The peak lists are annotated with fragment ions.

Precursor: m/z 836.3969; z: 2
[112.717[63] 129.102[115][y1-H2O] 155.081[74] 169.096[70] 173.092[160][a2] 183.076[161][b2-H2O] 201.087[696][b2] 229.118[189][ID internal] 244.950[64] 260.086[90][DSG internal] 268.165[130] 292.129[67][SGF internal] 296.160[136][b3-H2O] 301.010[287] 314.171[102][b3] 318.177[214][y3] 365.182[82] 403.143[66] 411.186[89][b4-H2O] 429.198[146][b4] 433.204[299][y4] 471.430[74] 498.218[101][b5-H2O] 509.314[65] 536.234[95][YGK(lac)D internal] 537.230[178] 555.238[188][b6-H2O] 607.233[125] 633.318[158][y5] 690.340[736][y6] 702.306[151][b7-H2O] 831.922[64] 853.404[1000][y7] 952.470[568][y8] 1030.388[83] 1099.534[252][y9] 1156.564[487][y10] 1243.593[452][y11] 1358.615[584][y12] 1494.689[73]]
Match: EAIDSGFVYGK(lac)DGNK
Match confidence: 90%
Mods: lactylation on K11 | Precursor error: +0.3 ppm | Share of listed intensity explained: 83% | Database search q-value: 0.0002 | Observed mass: 1670.779 Da

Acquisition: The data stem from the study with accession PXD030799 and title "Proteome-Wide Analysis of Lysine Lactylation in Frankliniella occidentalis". Material from Frankliniella sp. BIOUG14947-G11 was analysed. Sample conditions: material: whole insect; extract: anti-lactyllysine immunoaffinity enrichment. Protease for the digest: trypsin. Which instrument and fragmentation? Q Exactive HF and HCD.